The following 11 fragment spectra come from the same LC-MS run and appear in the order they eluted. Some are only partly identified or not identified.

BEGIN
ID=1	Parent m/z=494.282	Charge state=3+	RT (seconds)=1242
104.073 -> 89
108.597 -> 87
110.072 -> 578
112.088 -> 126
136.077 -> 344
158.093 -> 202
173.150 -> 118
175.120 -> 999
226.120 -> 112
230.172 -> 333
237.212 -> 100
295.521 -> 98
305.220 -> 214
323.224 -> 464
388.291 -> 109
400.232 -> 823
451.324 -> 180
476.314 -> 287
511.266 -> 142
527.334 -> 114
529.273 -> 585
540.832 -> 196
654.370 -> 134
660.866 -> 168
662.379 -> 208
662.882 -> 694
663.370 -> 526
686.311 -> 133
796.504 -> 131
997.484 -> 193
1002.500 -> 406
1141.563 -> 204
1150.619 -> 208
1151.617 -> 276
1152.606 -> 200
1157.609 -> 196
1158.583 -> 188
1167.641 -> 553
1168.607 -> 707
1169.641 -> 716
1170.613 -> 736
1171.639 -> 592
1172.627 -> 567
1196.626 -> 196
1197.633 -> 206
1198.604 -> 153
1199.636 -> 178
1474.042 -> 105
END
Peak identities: none made
Potential peptides: no peptide assigned
Precursor neutral mass: 1479.824 Da

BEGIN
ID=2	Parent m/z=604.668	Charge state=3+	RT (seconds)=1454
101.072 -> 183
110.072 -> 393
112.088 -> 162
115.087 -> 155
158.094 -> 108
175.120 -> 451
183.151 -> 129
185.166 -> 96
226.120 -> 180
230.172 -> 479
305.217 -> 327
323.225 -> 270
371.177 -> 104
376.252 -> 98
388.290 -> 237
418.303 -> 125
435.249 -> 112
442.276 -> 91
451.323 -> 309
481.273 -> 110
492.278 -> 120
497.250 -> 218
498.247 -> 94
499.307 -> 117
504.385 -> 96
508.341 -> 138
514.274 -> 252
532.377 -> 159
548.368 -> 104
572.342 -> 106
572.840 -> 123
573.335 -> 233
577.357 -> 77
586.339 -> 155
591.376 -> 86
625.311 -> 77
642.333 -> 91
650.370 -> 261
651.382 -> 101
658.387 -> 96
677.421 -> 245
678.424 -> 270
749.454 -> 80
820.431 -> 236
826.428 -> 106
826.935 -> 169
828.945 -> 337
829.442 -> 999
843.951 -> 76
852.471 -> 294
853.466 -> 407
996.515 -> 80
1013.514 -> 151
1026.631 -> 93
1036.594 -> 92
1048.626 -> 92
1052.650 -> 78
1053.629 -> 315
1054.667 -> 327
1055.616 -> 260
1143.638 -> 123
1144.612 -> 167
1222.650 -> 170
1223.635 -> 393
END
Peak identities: 101.072 imm Q | 112.088 imm R-17 | 158.094 y1-17 | 175.120 y1 | 305.217 tag ion | 497.250 y4-17 | 498.247 y8-17^2 | 514.274 y4 | 572.342 b2-18 | 573.335 b2-17 | 625.311 y5-17 | 642.333 y5 | 852.471 y7 | 1222.650 y10
Potential peptides:
  (tmtpro)-ERPLC(cam)PLQPQNR (confidence 0.80)
  something unlisted (confidence 0.20)
Precursor neutral mass: 1810.982 Da

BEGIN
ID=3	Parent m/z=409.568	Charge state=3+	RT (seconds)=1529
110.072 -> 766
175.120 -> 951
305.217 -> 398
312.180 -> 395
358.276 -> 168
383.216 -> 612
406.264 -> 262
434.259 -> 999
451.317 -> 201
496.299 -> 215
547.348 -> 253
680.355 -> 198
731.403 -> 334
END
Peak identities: none made
Potential peptides: not identified
Precursor neutral mass: 1225.682 Da

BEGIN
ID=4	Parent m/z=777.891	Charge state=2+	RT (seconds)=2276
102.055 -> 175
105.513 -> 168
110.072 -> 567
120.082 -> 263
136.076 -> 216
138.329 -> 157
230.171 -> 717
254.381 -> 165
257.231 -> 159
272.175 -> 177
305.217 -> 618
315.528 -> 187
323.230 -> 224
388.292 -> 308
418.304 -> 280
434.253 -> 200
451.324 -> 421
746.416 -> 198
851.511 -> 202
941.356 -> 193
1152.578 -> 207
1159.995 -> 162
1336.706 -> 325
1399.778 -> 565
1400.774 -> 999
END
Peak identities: none made
Potential peptides: none found
Precursor neutral mass: 1553.767 Da

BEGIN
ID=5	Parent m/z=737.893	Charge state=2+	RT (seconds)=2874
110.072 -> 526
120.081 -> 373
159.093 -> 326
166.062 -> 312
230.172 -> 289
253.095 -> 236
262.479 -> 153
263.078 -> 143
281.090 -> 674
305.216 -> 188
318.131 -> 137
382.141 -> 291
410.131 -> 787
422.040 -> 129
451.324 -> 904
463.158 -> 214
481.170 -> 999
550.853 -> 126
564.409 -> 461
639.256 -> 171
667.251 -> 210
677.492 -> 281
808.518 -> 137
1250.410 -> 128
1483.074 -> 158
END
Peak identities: none made
Potential peptides: none found
Precursor neutral mass: 1473.771 Da

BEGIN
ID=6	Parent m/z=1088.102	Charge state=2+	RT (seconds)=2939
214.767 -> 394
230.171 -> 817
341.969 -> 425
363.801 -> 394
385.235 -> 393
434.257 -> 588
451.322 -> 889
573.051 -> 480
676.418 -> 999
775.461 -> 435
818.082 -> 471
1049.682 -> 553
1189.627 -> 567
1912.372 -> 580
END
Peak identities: none made
Potential peptides: unknown
Precursor neutral mass: 2174.189 Da

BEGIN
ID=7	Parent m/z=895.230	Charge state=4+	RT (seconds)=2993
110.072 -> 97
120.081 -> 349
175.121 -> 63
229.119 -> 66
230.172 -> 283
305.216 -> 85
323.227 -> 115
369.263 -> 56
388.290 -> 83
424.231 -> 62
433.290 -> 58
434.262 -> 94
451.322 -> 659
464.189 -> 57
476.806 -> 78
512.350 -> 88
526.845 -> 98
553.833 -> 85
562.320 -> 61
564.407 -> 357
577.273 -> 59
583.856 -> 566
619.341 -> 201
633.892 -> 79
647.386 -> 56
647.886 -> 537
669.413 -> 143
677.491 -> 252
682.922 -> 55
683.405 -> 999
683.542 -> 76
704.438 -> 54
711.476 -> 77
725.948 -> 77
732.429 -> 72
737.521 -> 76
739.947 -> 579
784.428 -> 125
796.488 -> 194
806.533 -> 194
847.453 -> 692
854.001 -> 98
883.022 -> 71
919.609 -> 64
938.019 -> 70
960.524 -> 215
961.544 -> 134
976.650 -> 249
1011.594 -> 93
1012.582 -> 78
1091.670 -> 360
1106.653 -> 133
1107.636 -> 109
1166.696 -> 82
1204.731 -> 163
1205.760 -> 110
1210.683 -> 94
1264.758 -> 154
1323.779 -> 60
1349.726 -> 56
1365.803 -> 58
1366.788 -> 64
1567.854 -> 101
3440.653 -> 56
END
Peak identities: none made
Potential peptides: no reliable match
Precursor neutral mass: 3576.891 Da
Several fragments fit a peptide of similar m/z: (tmtpro)-K(tmtpro)QSVDQALLNGLELLK(tmtpro), 3+, precursor 894.55. Ions: 451.322 y1 | 564.407 y2 | 677.491 y3 | 806.533 y4 | 919.609 y5 | 1166.696 b5 | 1365.803 b7

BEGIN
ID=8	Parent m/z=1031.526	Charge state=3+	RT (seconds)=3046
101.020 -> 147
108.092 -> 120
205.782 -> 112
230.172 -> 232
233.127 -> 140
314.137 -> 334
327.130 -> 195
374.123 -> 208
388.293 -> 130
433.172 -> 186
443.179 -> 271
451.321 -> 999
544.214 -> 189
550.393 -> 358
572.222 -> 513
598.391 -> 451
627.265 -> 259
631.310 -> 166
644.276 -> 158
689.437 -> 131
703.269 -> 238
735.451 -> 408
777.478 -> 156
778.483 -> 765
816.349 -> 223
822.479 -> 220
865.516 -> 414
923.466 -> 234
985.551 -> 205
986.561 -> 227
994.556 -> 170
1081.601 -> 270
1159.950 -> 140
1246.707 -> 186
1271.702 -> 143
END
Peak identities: none made
Potential peptides: no peptide assigned
Precursor neutral mass: 3091.556 Da

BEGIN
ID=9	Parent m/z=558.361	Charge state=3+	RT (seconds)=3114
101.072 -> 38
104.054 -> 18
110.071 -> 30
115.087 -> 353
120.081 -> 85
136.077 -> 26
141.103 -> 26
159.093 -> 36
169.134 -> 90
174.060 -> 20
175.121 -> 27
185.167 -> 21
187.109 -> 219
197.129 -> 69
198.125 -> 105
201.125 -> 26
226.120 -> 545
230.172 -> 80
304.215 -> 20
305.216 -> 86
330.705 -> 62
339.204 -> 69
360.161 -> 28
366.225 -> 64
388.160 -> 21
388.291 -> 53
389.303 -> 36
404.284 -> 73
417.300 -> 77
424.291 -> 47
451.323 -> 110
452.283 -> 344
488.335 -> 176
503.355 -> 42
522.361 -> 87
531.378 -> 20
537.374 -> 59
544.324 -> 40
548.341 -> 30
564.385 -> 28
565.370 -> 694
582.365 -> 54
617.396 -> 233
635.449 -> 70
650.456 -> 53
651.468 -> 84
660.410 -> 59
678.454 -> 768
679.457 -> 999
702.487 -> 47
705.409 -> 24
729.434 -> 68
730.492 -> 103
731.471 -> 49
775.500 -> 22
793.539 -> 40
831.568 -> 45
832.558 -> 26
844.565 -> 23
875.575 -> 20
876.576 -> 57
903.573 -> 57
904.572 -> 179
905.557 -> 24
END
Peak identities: none made
Potential peptides: no reliable match
Precursor neutral mass: 1672.061 Da

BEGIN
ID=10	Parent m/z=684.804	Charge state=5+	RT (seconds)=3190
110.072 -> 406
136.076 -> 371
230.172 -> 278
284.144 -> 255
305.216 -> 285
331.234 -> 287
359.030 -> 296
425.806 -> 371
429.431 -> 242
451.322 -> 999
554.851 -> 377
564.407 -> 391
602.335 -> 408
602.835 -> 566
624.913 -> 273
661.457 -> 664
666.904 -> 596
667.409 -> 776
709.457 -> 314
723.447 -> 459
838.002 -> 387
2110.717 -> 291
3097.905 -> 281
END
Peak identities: none made
Potential peptides: no reliable match
Precursor neutral mass: 3418.984 Da

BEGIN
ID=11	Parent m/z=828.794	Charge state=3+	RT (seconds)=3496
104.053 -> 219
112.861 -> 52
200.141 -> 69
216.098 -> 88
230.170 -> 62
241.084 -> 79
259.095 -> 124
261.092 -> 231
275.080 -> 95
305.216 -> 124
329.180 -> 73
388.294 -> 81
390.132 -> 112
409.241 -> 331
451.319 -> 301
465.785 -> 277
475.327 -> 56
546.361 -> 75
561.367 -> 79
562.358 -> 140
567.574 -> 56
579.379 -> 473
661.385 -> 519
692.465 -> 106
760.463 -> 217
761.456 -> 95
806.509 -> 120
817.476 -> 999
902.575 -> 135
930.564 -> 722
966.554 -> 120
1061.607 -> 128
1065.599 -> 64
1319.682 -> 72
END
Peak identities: 104.053 imm M | 241.084 internal EE-18 | 259.095 internal EE | 261.092 internal ME | 275.080 internal C(cam)N | 305.216 tag ion | 390.132 internal MEE | 451.319 y1 | 475.327 b2 | 546.361 b3 | 561.367 y2-18 | 562.358 y2-17 | 579.379 y2 | 661.385 b4 | 692.465 y3 | 760.463 b5 | 806.509 y4 | 817.476 b6 | 930.564 b7 | 966.554 y5 | 1061.607 b8 | 1065.599 y6 | 1319.682 b10
Potential peptides:
  (tmtpro)-GIADVGLMEEVVC(cam)NIQK(tmtpro) with an M+1 precursor (confidence 0.90)
Mods: a TMTpro tag on the N-terminus, carbamidomethylation on C13 and a TMTpro tag on K17 | Elemental formula: C95[13C]14H185N23[15N]4O33S2 | Monoisotopic mass: 2482.3421 Da | Precursor neutral mass: 2483.360 Da (M+1 peak)

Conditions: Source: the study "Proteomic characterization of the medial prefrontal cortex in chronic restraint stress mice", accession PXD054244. Sample from Mus musculus. Sample conditions: material: medial prefrontal cortex. Proteins were cut into peptides with trypsin. Mass spectrometer used: Orbitrap Fusion Lumos.